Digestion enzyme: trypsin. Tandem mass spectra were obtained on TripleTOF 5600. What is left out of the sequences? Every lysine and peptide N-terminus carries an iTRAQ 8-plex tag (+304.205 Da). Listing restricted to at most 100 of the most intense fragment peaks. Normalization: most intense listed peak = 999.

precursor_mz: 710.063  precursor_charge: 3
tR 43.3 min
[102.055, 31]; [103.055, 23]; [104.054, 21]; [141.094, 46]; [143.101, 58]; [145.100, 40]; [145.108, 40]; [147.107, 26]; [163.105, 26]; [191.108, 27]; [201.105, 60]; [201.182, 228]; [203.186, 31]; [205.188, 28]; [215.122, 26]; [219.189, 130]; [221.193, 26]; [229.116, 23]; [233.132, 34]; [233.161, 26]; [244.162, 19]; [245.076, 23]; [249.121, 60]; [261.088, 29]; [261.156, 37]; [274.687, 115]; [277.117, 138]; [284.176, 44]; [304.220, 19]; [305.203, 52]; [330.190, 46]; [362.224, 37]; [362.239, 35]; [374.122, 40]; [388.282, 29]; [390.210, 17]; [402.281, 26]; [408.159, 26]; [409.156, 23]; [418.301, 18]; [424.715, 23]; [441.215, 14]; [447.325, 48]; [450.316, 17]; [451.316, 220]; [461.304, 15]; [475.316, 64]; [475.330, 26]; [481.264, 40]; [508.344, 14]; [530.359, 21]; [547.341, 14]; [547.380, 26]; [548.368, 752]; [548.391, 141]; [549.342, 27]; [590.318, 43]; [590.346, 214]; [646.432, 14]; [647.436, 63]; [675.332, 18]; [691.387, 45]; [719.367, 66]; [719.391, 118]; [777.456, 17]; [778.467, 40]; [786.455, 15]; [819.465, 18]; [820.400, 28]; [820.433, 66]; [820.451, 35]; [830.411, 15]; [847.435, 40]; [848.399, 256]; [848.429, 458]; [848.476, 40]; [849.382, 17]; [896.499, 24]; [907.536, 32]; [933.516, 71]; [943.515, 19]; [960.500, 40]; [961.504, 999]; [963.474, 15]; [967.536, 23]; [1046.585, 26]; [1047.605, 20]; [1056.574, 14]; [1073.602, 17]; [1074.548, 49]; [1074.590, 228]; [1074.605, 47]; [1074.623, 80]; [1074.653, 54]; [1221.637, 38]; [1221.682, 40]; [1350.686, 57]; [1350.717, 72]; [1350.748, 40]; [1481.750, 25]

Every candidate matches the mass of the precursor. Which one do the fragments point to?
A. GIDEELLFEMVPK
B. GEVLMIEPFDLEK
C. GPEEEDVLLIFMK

Answer A: GIDEELLFEMVPK.

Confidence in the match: very high
Labelled peaks: 102.055 -> imm(E) | 104.054 -> imm(M) | 245.076 -> DE internal | 249.121 -> FE-28 internal | 261.088 -> EM internal | 274.687 -> y2^2+ | 277.117 -> FE internal | 362.239 -> b1 | 374.122 -> DEE internal | 408.159 -> FEM internal | 447.325 -> a2 | 451.316 -> y1 | 475.316 -> b2 | 530.359 -> y2-18 | 548.368 -> y2 | 590.346 -> b3 | 647.436 -> y3 | 719.391 -> b4 | 778.467 -> y4 | 820.433 -> a5 | 830.411 -> b5-18 | 848.429 -> b5 | 907.536 -> y5 | 933.516 -> a6 | 943.515 -> b6-18 | 961.504 -> b6 | 1056.574 -> b7-18 | 1074.605 -> b7 | 1221.682 -> b8 | 1350.717 -> b9 | 1481.750 -> b10